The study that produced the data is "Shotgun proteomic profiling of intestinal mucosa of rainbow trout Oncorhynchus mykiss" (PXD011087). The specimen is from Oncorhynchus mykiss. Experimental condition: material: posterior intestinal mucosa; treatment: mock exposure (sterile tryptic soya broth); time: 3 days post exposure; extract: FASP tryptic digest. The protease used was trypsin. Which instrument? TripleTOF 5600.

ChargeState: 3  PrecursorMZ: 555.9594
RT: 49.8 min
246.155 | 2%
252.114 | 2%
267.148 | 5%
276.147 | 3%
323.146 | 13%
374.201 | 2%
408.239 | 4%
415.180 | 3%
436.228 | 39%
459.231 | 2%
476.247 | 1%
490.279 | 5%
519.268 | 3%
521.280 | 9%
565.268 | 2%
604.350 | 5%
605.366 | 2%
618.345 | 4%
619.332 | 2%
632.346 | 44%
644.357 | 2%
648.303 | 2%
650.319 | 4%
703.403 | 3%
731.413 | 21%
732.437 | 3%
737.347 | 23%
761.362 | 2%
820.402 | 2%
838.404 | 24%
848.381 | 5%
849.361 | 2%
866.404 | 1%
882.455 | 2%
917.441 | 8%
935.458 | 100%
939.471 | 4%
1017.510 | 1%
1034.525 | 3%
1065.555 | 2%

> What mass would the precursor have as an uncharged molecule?
1664.856 Da, where the mass equals 3 times (m/z − 1.00728).

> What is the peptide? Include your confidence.
HGGAIPVVPTSEFQAR (confidence 99%)

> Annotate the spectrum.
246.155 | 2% y2+
252.114 | 2% b3+
267.148 | 5% b6++
276.147 | 3% ?
323.146 | 13% b4+
374.201 | 2% ?
408.239 | 4% ?
415.180 | 3% int(PTSE)
436.228 | 39% b5+
459.231 | 2% y8-H2O++
476.247 | 1% ?
490.279 | 5% ?
519.268 | 3% ?
521.280 | 9% y4+
565.268 | 2% ?
604.350 | 5% a7+
605.366 | 2% ?
618.345 | 4% ?
619.332 | 2% ?
632.346 | 44% b7+
644.357 | 2% ?
648.303 | 2% ?
650.319 | 4% y5+
703.403 | 3% ?
731.413 | 21% b8+
732.437 | 3% ?
737.347 | 23% y6+
761.362 | 2% ?
820.402 | 2% y7-H2O+
838.404 | 24% y7+
848.381 | 5% ?
849.361 | 2% ?
866.404 | 1% ?
882.455 | 2% ?
917.441 | 8% y8-H2O+
935.458 | 100% y8+
939.471 | 4% ?
1017.510 | 1% y9-NH3+
1034.525 | 3% y9+
1065.555 | 2% ?

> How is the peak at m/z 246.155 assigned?
The ion at m/z 246.155 is y2+, corresponding to the last 2 residues (AR), charge 1+.